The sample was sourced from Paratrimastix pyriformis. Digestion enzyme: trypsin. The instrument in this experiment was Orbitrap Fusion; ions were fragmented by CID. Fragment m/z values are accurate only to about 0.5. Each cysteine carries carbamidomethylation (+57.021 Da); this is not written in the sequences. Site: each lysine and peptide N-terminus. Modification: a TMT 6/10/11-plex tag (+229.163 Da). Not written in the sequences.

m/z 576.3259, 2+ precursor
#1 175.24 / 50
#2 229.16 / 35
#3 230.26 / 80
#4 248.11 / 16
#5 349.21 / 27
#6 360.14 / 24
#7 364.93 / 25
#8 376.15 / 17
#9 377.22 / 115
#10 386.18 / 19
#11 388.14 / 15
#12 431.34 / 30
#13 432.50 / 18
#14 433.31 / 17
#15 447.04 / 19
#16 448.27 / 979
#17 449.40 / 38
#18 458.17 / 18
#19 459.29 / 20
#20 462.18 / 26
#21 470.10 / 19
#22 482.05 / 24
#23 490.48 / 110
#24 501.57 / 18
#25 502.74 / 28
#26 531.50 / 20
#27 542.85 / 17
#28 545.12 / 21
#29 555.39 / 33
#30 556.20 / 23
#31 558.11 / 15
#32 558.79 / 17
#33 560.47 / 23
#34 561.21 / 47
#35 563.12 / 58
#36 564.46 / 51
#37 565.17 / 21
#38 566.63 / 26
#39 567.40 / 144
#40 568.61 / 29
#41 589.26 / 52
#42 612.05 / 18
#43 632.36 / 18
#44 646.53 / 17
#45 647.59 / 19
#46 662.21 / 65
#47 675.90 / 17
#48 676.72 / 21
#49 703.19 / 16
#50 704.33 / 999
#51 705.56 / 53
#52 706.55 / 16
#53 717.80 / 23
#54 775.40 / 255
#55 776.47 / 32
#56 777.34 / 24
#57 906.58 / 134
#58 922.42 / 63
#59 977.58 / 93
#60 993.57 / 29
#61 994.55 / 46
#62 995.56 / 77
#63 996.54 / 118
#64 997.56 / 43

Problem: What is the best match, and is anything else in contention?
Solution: FLVDAMAR (99%)

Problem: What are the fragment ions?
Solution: y1 = 175.24 | y4 = 448.27 | y5 = 563.12 | y6 = 662.21 | b2 = 490.48 | b3 = 589.26 | b4 = 704.33 | b6 = 906.58 | b7 = 977.58 | y2-NH3 = 229.16 | y3-NH3 = 360.14 | y4-NH3 = 431.34 | y5-H2O = 545.12 | a1 = 349.21 | a2 = 462.18 | y3 or b1 = 377.22 | y7 or b5 = 775.40 | parent-H2O 2+ = 567.40 | y4 isotope = 449.40

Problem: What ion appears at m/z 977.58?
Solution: The signal at m/z 977.58 is annotated b7: the first 7 residues (FLVDAMA), charge 1+.

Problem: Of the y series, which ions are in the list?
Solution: y1, y4, y5 and y6.

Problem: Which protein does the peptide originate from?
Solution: Uncharacterized protein (PAPYR_5420, A0ABQ8UKE0), residues 607 to 614.

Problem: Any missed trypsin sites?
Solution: No site was missed.